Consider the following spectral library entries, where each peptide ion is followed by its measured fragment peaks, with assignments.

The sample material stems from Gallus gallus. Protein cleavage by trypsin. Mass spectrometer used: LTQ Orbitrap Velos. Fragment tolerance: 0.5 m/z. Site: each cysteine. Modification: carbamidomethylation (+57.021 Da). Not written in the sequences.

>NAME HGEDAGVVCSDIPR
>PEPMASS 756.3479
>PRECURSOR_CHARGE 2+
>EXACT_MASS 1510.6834
# m/e | Intensity | Ion
306.3 | 841 | b3-H2O
365.6 | 834 | 
385.2 | 2695 | y3
423.5 | 1331 | 
439.3 | 1137 | b4
482.2 | 920 | a5
517.4 | 701 | 
610.1 | 757 | 
649.7 | 920 | 
658.3 | 891 | 
659.1 | 1265 | 
666.3 | 1677 | b7
684.4 | 814 | 
693.3 | 887 | 
694.4 | 1583 | 
696.6 | 1076 | 
701.6 | 3271 | 
702.4 | 10000 | 
703.5 | 3645 | 
707.1 | 9292 | 
713.5 | 718 | 
715.8 | 1180 | 
721.1 | 1580 | 
725.0 | 1259 | 
725.9 | 1772 | 
726.8 | 815 | 
730.5 | 1293 | y6-NH3
731.6 | 1080 | 
732.7 | 756 | 
846.5 | 3289 | y7
847.7 | 1007 | y7 iso1
1002.6 | 1775 | y9
1003.7 | 1448 | y9 iso1
1073.6 | 2208 | y10
1127.7 | 1495 | b11
1188.7 | 1149 | y11
1316.1 | 1462 | 
1316.8 | 978 | 
1374.8 | 2057 | y13
1375.9 | 1025 | y13 iso1
Assignment confidence: 0.99